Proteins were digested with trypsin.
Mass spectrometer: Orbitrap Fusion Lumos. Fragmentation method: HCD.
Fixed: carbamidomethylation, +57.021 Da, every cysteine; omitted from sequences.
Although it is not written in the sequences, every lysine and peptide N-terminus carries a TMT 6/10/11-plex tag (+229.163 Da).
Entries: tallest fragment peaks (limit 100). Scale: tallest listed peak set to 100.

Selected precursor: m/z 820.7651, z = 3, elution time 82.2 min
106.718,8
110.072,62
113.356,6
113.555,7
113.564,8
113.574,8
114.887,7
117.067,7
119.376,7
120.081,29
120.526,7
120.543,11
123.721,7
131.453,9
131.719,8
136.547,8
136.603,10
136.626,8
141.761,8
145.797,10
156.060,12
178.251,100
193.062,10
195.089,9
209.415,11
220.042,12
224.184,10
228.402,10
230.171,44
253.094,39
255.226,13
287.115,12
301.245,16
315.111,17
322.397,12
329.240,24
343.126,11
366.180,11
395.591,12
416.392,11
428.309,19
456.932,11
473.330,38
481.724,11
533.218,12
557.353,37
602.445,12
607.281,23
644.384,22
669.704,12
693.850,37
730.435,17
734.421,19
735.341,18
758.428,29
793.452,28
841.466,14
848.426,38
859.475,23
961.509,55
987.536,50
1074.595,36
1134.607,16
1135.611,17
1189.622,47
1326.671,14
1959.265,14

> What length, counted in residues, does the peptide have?
It has 20 residues.

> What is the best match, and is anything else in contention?
VVESNTQFHDIIIQSSGNSR - 99%

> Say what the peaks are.
607.281 = y6; 735.341 = y7; 848.426 = y8; 961.509 = y9; 1074.595 = y10; 1189.622 = y11; 1326.671 = y12; 329.240 = b1; 428.309 = b2; 557.353 = b3; 644.384 = b4; 758.428 = b5; 859.475 = b6; 987.536 = b7; 1134.607 = b8; 693.850 = b10^2+; 841.466 = b6-H2O; 301.245 = a1; 730.435 = a5; 253.094 = internal-HD; 366.180 = internal-HDI; 110.072 = immonium H; 120.081 = immonium F; 230.171 = whole tag; 1135.611 = b8 13C

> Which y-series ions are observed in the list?
y6, y7, y8, y9, y10, y11 and y12.

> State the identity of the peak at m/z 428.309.
Identity of m/z 428.309: b2 - the first 2 residues (VV), charge 1+.